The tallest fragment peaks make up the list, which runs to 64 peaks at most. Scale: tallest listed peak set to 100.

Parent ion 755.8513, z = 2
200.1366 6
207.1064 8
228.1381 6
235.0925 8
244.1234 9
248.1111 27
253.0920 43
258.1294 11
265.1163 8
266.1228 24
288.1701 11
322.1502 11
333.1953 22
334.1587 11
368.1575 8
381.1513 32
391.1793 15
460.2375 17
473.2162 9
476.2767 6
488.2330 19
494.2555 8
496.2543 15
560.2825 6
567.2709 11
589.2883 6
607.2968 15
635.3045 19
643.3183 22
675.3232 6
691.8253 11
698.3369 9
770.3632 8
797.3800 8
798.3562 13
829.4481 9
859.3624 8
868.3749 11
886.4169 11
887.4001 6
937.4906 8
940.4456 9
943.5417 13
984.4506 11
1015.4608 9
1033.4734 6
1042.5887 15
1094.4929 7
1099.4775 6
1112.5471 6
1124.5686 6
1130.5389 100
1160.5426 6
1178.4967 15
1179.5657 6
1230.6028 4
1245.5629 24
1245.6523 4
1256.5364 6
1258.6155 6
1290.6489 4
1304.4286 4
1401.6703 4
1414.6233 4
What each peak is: [(248.1111, "b3-H2O"), (253.0920, "internal-HD"), (266.1228, "b3"), (333.1953, "y2"), (381.1513, "b4"), (496.2543, "y3"), (643.3183, "y4"), (691.8253, "y10++"), (798.3562, "internal-PFGWFY"), (868.3749, "b8"), (886.4169, "y6"), (1033.4734, "y7"), (1130.5389, "y8"), (1178.4967, "b10"), (1245.5629, "y9")]
Best match: GAHDPFGWFYWK, 0.99
Elemental formula: C77H91N17O16
Calculated monoisotopic mass: 1509.6830 Da
Matched intensity: 47%

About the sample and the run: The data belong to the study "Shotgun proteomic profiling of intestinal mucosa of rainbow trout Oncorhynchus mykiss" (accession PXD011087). Organism: Oncorhynchus mykiss. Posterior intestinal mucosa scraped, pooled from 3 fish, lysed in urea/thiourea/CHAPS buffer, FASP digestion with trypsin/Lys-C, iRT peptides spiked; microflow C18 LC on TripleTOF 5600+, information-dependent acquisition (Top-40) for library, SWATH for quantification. Sample details: material: posterior intestinal mucosa; treatment: Yersinia ruckeri biotype 1 (CSF007-82) bath exposure; time: 3 days post exposure; extract: FASP tryptic digest. Enzyme used for proteolysis: trypsin. The instrument used was TripleTOF 5600.